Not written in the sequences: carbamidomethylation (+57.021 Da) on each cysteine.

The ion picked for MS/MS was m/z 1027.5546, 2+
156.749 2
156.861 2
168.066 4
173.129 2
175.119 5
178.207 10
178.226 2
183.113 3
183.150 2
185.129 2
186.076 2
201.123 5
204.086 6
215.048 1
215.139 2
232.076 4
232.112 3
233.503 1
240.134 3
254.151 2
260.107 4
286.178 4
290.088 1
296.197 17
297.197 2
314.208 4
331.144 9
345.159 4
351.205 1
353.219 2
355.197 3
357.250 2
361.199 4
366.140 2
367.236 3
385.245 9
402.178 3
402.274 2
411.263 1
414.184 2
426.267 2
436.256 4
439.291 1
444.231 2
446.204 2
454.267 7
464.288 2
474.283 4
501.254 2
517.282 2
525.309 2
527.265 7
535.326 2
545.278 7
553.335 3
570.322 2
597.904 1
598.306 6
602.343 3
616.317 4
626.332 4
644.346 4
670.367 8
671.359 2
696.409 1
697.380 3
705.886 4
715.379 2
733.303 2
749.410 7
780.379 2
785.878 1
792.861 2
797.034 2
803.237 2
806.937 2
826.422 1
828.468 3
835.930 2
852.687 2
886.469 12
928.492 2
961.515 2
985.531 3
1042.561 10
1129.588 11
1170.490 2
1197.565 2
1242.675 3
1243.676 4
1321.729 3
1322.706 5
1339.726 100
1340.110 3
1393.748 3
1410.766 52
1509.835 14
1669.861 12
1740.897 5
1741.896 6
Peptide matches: {"VTLACVAPLSGVHFQLWR": 0.75}
Explained peaks: a2 (173.129); y1 (175.119); b2-H2O (183.113); int(LA) (185.129); b2 (201.123); int(TL) (215.139); int(AC) (232.076); int(CV-CO) (232.112); int(CV) (260.107); int(TLA) (286.178); b3-H2O (296.197); b3 (314.208); int(ACV) (331.144); int(LAC) (345.159); int(PLSG) (355.197); a4 (357.250); y2 (361.199); b4-H2O (367.236); b4 (385.245); int(ACVA) (402.178); int(LACV) (444.231); int(TLAC) (446.204); int(PLSGV) (454.267); y3 (474.283); a5 (517.282); b5-H2O (527.265); b5 (545.278); y4 (602.343); b6-H2O (626.332); b6 (644.346); y11 2+ (670.367); y12 2+ (705.886); b7 (715.379); y5 (749.410); y14-H2O 2+ (826.422); y6 (886.469); y7 (985.531); y8 (1042.561); y9 (1129.588); y10 (1242.675); y10 iso1 (1243.676); y11-H2O (1321.729); y11-NH3 (1322.706); y11 (1339.726); y12-NH3 (1393.748); y12 (1410.766); y13 (1509.835); y14 (1669.861); y15 (1740.897); y15 iso1 (1741.896)

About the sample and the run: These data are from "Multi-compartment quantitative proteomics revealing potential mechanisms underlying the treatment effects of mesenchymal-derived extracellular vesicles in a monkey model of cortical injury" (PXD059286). Sample organism: Macaca mulatta. Sample details: material: depleted plasma; health: cortical injury of primary motor cortex; time: 14 days after injury (before second infusion). Digestion was done with trypsin. Instrument and fragmentation method: Orbitrap Fusion Lumos, HCD.